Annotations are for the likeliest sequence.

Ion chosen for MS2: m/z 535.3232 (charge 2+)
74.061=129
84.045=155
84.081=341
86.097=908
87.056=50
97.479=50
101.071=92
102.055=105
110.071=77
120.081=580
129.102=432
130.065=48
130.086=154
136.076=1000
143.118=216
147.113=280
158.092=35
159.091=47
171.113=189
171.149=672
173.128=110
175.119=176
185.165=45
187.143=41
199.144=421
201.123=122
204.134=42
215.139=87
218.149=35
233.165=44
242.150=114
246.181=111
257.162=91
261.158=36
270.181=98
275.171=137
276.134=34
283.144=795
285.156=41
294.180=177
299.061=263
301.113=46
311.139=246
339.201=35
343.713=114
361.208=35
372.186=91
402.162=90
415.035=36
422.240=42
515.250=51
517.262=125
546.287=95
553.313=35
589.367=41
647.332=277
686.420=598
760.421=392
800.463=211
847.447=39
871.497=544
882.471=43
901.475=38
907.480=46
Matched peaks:
- y(1) +R, 175.12
- y(5), 589.37
- y(6) +P, 686.42
- y(6)++, 343.71
- y(7) +N, 800.46
- y(8) +A, 871.50
- b(2) +VV, 199.14
- b(3) +A, 270.18
- y(1)-NH3, 158.09
- a(2), 171.15
- int(VAN), 285.16
- imm T, 74.06
- imm L/I, 86.10
- imm N, 87.06
Leading candidate: VVANPTLSLR (99%)
Chemical formula: C47H84N14O14
Theoretical neutral mass: 1068.6291 Da
Precursor mass error: +2.5 ppm
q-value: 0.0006
Protein: Cytokinesis protein 2 (HOF1, Q05080)
Protein positions: 359-368
Organism: Saccharomyces cerevisiae
Measured neutral mass: 1068.632 Da

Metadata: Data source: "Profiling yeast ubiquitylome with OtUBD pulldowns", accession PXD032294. Species of origin: Saccharomyces cerevisiae. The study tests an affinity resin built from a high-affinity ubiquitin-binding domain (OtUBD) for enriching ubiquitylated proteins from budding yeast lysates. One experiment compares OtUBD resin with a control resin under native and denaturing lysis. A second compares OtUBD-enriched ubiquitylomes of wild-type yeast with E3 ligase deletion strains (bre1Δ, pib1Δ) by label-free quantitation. Conditions of this sample: material: whole cell lysate, affinity pulldown eluate; medium: YPD; time: mid-exponential phase. The digest was prepared with trypsin. Instrument of acquisition: Q Exactive.